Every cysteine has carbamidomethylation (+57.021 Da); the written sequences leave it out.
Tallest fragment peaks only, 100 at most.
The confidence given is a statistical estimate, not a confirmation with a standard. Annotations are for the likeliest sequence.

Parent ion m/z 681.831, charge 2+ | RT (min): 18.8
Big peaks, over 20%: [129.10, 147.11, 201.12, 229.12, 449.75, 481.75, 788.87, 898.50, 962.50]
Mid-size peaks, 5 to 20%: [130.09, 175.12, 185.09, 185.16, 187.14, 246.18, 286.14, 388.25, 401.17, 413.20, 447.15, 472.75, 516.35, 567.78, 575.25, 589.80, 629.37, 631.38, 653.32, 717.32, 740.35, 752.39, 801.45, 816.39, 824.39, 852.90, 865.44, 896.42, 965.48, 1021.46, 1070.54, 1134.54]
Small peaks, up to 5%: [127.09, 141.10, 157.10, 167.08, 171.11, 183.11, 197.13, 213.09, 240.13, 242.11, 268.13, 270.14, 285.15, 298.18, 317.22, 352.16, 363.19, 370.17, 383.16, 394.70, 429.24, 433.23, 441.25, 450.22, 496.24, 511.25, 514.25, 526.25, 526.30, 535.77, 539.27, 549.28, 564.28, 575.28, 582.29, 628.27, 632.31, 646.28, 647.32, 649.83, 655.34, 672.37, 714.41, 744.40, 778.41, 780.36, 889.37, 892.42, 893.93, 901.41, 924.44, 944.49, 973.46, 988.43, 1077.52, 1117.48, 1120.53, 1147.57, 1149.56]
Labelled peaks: 201.12 a2; 481.75 y9^2+; 229.12 b2; 898.50 y9-CH4SO; 129.10 y1-H2O; 962.50 y9; 147.11 y1; 449.75 y9-CH4SO^2+; 286.14 b3; 130.09 y1-NH3; 246.18 y2; 401.17 b4; 865.44 y8; 516.35 y5; 1070.54 y11-CH4SO; 801.45 y8-CH4SO; 1134.54 y11; 447.15 internal DPSM(ox); 472.75 y9-H2O^2+; 575.25 internal PSM(ox)DK; 388.25 y4; 631.38 y6; 185.09 internal PS; 567.78 y11^2+; 646.28 internal PSM(ox)DKA; 157.10 internal PS-CO; 433.23 y8^2+; 383.16 b4-H2O; 714.41 y7-CH4SO; 778.41 y7; 539.27 y10^2+; 535.77 y11-CH4SO^2+; 317.22 y3; 268.13 b3-H2O; 649.83 p-CH4SO^2+; 171.11 internal LG; 944.49 y9-H2O; 213.09 internal DP; 167.08 internal PS-H2O; 1077.52 y10; 1117.48 b11
Peptide: DLGDPSM(ox)DKAAVK (prob. 99%)
Modifications: oxidation on M7; Matched intensity: 63%; Bonds covered: 11 of 12; Protein: Obscurin (OBSCN, Q5VST9); Location: 4866-4878; Precursor neutral mass: 1361.647 Da; Order not shown by the fragments: D1-L2

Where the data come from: Sample organism: Homo sapiens. Experimental condition: clinical group: histologically normal; time: fetal; material: heart; extract: basic reversed-phase peptide fractionation; method: basic reversed-phase fractionation, LTQ Orbitrap Elite; fraction: 03. Protease used: trypsin. The technique used to fragment the peptides was HCD.